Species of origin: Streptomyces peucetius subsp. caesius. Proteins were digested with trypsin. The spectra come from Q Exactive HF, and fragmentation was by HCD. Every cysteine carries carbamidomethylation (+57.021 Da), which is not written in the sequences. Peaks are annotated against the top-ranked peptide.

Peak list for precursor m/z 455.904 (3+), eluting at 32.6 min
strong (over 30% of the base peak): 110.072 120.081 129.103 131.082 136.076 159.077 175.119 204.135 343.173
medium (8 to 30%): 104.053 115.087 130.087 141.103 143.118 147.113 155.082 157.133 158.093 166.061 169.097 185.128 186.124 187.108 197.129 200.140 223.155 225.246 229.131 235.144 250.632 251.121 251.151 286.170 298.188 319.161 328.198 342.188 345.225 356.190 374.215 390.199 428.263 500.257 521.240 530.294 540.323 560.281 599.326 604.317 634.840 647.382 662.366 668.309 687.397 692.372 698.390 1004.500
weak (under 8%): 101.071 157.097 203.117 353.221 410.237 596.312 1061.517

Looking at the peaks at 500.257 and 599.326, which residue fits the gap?
Subtraction gives 99.069, which matches the residue mass of valine (V) (99.068).

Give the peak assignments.
m/z 147.113: y1
m/z 204.135: y2
m/z 319.161: y3
m/z 390.199: y4
m/z 521.240: y5
m/z 668.309: y6
m/z 604.317: y11²⁺
m/z 159.077: b2
m/z 500.257: b5
m/z 250.632: b5²⁺
m/z 599.326: b6
m/z 698.390: b7
m/z 129.103: y1-H2O
m/z 130.087: y1-NH3
m/z 186.124: y2-H2O
m/z 187.108: y2-NH3
m/z 560.281: y10-NH3²⁺
m/z 131.082: a2
m/z 342.188: internal-ANR
m/z 104.053: M immonium
m/z 120.081: F immonium

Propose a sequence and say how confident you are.
* SAANRVVFMADGK (99%)

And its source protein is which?
Amino acid ABC transporter ATP-binding protein (OGH68_27330, A0ABY6IF47), residues 219 to 231.

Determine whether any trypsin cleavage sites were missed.
Cleavage was missed after R5, for a total of 1.